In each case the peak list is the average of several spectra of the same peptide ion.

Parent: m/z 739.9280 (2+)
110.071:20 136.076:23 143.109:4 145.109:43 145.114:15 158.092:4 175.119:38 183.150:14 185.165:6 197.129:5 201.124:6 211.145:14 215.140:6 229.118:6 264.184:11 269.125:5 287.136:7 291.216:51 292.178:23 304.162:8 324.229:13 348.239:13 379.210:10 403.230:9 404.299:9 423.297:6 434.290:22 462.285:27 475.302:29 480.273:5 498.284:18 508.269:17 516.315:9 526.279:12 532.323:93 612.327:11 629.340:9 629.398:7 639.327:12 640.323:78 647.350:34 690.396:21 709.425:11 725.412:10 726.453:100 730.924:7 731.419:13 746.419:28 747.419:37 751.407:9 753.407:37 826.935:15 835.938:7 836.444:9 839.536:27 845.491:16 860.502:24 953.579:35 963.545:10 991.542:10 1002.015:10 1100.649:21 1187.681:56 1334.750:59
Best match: (+144.10)-FSFNLPLLVER
Est. probability: 99%
Other possibilities: nothing close
Mods: an iTRAQ 4-plex tag on the N-terminus
Fragment ions: 145.109 tag ion, 158.092 y1-NH3, 175.119 y1, 183.150 internal LP-CO, 201.124 internal VE-CO, 211.145 internal LP, 229.118 internal VE, 264.184 a1, 287.136 y2-NH3, 292.178 b1, 304.162 y2, 324.229 internal LPL, 379.210 b2, 403.230 y3, 423.297 internal PLLV, 498.284 a3, 508.269 b3-H2O, 516.315 y4, 526.279 b3, 612.327 a4, 629.398 y5, 640.323 b4, 709.425 y6-NH3, 725.412 a5, 726.453 y6, 730.924 prec-H2O++, 731.419 prec-NH3++, 753.407 b5, 839.536 y7, 953.579 y8, 963.545 b7, 1100.649 y9, 1187.681 y10

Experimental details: Biological source: Plasmodium falciparum. Fragmentation was done with HCD.